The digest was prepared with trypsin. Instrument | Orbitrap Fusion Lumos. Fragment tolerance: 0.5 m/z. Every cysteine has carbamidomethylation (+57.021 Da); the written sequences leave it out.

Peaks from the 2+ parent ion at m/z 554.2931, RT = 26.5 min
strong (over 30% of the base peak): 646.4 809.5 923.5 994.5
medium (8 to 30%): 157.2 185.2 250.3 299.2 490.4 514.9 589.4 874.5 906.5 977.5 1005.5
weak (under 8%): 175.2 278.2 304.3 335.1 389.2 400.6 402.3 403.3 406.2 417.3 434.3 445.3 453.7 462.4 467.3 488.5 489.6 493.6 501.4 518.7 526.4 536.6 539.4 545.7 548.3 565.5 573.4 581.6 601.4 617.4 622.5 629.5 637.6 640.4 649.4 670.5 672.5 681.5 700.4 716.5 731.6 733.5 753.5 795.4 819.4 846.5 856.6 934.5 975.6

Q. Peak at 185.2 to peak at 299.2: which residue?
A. Gap of 114.0 observed, consistent with residue mass 114.0 for asparagine (N).

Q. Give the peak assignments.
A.
* 175.2 = y1
* 304.3 = y2
* 403.3 = y3
* 490.4 = y4
* 589.4 = y5
* 646.4 = y6
* 809.5 = y7
* 923.5 = y8
* 994.5 = y9
* 185.2 = b2
* 299.2 = b3
* 629.5 = y6-NH3
* 906.5 = y8-NH3
* 977.5 = y9-NH3
* 445.3 = b4-NH3
* 601.4 = b6-NH3
* 434.3 = a4
* 157.2 = a2 or y1-H2O

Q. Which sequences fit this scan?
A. IANYGVSVER, very strong, 99%

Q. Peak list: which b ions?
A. b2 and b3.